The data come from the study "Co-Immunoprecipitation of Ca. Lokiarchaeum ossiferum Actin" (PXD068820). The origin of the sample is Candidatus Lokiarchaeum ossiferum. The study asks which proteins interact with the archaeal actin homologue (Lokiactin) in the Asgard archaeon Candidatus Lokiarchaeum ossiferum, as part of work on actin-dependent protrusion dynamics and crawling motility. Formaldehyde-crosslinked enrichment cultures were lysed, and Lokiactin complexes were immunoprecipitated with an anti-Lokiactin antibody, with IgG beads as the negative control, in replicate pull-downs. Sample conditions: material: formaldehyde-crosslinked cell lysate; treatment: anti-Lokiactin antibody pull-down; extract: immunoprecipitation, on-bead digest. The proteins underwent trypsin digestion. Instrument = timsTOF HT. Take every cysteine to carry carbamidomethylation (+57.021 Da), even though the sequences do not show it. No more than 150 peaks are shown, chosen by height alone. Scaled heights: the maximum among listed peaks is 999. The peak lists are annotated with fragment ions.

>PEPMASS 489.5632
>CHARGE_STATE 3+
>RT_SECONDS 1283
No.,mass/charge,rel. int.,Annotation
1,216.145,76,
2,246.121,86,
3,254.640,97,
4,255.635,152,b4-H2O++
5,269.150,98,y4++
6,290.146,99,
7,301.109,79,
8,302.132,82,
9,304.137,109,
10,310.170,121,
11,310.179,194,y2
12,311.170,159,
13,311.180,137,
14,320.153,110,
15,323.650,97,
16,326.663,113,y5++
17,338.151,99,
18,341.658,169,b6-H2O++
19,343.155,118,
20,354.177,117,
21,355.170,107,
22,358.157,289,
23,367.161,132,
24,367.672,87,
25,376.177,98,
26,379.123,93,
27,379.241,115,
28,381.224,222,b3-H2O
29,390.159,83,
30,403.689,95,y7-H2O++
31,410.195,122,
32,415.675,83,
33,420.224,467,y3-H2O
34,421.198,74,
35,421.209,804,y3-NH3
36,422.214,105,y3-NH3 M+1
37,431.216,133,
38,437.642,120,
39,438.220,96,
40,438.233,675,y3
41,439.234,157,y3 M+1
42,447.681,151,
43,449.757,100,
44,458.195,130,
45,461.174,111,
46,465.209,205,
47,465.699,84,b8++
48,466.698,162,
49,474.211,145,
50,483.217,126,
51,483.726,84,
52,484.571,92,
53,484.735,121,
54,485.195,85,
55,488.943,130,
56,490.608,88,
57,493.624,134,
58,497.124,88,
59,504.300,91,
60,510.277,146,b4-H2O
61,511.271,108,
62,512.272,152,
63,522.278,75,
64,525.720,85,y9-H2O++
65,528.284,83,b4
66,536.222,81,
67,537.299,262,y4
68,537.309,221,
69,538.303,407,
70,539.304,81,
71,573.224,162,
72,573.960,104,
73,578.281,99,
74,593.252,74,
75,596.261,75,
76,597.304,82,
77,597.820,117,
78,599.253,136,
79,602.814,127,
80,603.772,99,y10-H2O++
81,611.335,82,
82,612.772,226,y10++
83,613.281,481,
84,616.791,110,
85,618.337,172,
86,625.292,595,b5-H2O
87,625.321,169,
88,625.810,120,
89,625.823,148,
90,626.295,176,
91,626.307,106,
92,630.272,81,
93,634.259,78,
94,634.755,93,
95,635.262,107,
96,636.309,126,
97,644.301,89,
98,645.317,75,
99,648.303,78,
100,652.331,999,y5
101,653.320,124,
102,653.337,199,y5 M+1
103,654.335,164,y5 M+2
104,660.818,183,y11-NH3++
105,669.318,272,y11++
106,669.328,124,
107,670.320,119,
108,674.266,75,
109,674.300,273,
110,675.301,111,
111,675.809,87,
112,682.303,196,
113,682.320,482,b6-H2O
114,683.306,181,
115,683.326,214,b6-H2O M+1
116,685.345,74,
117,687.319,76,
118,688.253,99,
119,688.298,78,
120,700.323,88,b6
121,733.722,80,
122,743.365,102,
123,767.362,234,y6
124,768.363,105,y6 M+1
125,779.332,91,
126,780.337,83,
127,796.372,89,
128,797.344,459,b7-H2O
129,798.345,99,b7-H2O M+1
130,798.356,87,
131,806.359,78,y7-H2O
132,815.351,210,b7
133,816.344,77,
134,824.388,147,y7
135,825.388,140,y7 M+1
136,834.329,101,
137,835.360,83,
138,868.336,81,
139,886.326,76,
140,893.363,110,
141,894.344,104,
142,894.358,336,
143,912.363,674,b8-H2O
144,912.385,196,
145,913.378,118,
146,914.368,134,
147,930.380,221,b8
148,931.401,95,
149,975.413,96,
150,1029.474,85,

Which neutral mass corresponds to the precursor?
1465.668 Da, from (m/z − 1.00728) × 3.

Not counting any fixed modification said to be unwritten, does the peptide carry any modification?
Nope.

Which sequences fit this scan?
EIREDGDDVQYK
Assignment confidence: very high, 99%

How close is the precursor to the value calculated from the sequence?
Against the calculated m/z of 489.5634, the error is -0.5 ppm.